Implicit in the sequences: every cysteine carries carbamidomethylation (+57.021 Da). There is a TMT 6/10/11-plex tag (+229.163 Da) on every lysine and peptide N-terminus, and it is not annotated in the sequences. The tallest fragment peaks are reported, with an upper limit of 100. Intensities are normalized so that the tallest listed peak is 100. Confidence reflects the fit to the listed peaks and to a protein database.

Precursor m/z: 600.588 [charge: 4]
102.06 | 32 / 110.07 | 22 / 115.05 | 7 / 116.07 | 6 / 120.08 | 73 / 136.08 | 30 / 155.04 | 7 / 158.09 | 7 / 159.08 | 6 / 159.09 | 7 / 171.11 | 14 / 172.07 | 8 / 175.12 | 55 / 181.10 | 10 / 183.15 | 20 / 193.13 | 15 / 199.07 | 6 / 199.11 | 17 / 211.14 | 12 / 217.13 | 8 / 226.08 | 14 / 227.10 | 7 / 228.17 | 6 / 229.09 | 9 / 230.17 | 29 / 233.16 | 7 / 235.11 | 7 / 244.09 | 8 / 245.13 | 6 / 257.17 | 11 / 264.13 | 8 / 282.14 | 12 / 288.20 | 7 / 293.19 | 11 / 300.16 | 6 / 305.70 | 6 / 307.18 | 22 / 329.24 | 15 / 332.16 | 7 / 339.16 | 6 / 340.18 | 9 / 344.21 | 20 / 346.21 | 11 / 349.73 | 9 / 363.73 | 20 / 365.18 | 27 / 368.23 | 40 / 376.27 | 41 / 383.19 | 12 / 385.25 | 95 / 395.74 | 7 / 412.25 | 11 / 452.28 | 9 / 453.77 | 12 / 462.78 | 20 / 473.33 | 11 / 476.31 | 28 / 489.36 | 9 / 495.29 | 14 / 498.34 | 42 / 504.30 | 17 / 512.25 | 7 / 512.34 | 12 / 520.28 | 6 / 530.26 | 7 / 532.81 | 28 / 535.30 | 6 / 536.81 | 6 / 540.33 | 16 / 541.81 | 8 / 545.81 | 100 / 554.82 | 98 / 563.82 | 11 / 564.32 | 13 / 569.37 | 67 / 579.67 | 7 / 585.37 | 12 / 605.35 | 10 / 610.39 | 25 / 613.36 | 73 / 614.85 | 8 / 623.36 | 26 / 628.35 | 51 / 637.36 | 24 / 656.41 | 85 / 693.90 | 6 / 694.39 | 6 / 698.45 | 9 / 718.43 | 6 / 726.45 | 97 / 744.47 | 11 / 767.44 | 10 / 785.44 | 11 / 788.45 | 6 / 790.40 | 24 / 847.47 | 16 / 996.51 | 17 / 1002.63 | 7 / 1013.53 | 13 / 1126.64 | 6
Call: VFHLPTTTFIGGNESALPLR
Est. probability: 99%
Mods: only the fixed ones
Molecular formula: C108[13C]4H176N27[15N]O30
Intensity explained: 66%
Bond coverage: 16 of 19
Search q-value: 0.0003
From protein: 2-oxoglutarate dehydrogenase complex component E1 (OGDH, A0A8V0Z707)
Position in protein: 199-218
Organism: Gallus gallus
Measured neutral mass: 2398.323 Da
Residues whose order the peaks leave open: G11-N13
Peak labels:
m/z 554.82: b_8-H2O++
m/z 726.45: b_4
m/z 385.25: y_3
m/z 656.41: y_6
m/z 613.36: b_3
m/z 120.08: imm(F)
m/z 569.37: y_5
m/z 175.12: y_1
m/z 628.35: b_9-H2O++
m/z 498.34: y_4
m/z 368.23: y_3-NH3
m/z 102.06: imm(E)
m/z 230.17: cleaved tag
m/z 476.31: b_2
m/z 637.36: b_9++
m/z 307.18: b_3++
m/z 110.07: imm(H)
m/z 363.73: b_4++
m/z 183.15: int. LP-CO
m/z 462.78: b_6++
m/z 504.30: b_7-H2O++
m/z 199.11: int. PT
m/z 996.51: y_10-NH3
m/z 193.13: y_3++
m/z 329.24: b_1
m/z 171.11: int. IG
m/z 226.08: int. NE-H2O
m/z 1013.53: y_10
m/z 211.14: int. LP
m/z 282.14: int. PTT-H2O
m/z 453.77: b_6-H2O++
m/z 585.37: a_3
m/z 563.82: b_8++
m/z 785.44: y_7
m/z 412.25: b_5++
m/z 181.10: int. PT-H2O
m/z 767.44: y_7-H2O
m/z 698.45: a_4
m/z 229.09: int. GGN
m/z 172.07: int. GN
m/z 244.09: int. NE
m/z 115.05: int. GG
m/z 288.20: y_2
m/z 158.09: y_1-NH3
m/z 694.39: b_10++ M+1
m/z 693.90: b_10++
m/z 159.08: int. SA
m/z 300.16: int. PTT
m/z 1126.64: b_8

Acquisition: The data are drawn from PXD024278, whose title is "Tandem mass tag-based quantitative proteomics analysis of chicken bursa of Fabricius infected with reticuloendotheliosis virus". Taxonomy: Gallus gallus. Sample details: strain: specific-pathogen-free chicken; material: bursa of Fabricius; fraction: 5. The sample was digested using trypsin. Acquired on Q Exactive Plus with HCD.